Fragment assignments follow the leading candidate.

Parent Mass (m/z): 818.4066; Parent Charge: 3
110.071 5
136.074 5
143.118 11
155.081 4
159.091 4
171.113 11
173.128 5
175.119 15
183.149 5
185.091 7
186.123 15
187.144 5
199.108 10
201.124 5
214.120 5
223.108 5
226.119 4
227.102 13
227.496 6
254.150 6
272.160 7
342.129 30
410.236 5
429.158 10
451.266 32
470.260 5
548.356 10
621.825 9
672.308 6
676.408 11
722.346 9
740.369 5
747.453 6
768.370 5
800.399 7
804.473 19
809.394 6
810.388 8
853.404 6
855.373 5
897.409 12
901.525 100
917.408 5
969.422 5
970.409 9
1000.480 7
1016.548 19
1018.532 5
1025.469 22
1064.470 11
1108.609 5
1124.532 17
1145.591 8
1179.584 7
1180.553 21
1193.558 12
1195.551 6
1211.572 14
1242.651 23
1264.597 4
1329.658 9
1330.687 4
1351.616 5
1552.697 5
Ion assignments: 110.071 is immonium H | 143.118 is a2 | 155.081 is internal PG | 171.113 is b2 | 175.119 is y1 | 185.091 is internal SP | 199.108 is internal PE-CO | 226.119 is internal PGA | 227.102 is internal PE | 254.150 is b3-H2O | 272.160 is b3 | 342.129 is internal PED | 429.158 is internal SPED | 451.266 is y8++ | 548.356 is y4 | 621.825 is y11++ | 676.408 is y5 | 747.453 is y6 | 768.370 is b7 | 804.473 is y7 | 897.409 is b8 | 901.525 is y8 | 1016.548 is y9 | 1025.469 is b9 | 1124.532 is b10 | 1145.591 is y10 | 1193.558 is b11-H2O | 1211.572 is b11 | 1242.651 is y11 | 1552.697 is b14
Peptide call: GLTMLDHEQVSPEDPGAQFLIR
Reliability: 99%
Calculated mass: 2452.2057 Da | Cleavages seen: 15 of 21 | Taxon: Bos taurus

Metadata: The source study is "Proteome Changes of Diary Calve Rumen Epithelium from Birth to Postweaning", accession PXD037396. The sample derives from Bos taurus. Peptides were generated by digestion with trypsin. Spectra were acquired by HCD fragmentation; the instrument was Q Exactive HF.